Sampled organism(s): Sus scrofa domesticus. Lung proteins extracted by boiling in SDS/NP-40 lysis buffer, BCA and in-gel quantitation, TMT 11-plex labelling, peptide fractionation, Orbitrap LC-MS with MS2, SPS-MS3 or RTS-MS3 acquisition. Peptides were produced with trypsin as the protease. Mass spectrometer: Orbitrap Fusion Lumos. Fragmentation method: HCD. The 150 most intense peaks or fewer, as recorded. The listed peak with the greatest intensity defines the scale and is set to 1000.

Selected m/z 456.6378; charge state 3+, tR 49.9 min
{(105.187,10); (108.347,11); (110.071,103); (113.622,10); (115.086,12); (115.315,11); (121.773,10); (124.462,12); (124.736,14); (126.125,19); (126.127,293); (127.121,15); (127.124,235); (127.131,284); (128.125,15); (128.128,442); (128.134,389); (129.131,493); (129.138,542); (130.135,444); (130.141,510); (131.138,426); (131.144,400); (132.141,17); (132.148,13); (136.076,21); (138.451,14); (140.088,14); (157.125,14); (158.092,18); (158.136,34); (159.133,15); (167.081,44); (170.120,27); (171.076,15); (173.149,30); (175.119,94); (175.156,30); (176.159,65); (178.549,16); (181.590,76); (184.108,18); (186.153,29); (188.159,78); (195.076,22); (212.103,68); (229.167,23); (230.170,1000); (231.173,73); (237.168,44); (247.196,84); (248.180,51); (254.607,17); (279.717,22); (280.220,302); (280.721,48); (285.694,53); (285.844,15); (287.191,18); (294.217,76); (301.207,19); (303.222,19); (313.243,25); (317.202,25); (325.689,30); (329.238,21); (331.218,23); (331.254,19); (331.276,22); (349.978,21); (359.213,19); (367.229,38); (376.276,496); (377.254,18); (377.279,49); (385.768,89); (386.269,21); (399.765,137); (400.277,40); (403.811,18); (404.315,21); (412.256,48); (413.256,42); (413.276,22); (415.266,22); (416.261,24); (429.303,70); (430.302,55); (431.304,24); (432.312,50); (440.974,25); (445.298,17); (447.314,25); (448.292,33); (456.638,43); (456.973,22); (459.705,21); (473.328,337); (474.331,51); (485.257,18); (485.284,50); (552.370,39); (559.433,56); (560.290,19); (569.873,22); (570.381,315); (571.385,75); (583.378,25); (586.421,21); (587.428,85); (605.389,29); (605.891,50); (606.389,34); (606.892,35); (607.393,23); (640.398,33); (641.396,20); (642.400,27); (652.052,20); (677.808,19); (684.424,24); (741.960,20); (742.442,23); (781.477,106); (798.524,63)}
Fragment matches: tag reporter at 126.13; tag reporter at 126.13; tag reporter at 127.12; tag reporter at 127.12; tag reporter at 127.13; tag reporter at 128.13; tag reporter at 128.13; tag reporter at 128.13; tag reporter at 129.13; tag reporter at 129.14; tag reporter at 130.14; tag reporter at 130.14; tag reporter at 131.14; tag reporter at 131.14; tag reporter+i at 132.14; tag reporter+i at 132.15; internal-PGG at 212.10; tag ion at 230.17; tag ion+i at 231.17; y2(2+) at 237.17; y3(2+) at 285.69; b1(2+) at 294.22; y1 at 376.28; y1+i at 377.28; b4(2+) at 399.77; b5(2+) at 448.29; parent(3+) at 456.64; parent(3+)+i at 456.97; y2 at 473.33; y2+i at 474.33; y3-H2O at 552.37; a1 at 559.43; y3 at 570.38; y3+i at 571.39; b1 at 587.43; y5 at 684.42; y6 at 781.48; b4 at 798.52
Peptide: [+229.1629]-K[+229.1629]PGGPPK[+229.1629] 90%
Modifications: a TMT 6/10/11-plex tag on the N-terminus, a TMT 6/10/11-plex tag on K1 and a TMT 6/10/11-plex tag on K7; Theoretical neutral mass: 1366.8905 Da; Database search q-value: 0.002; Precursor neutral mass: 1366.892 Da; Specificity: one end was not made by the enzyme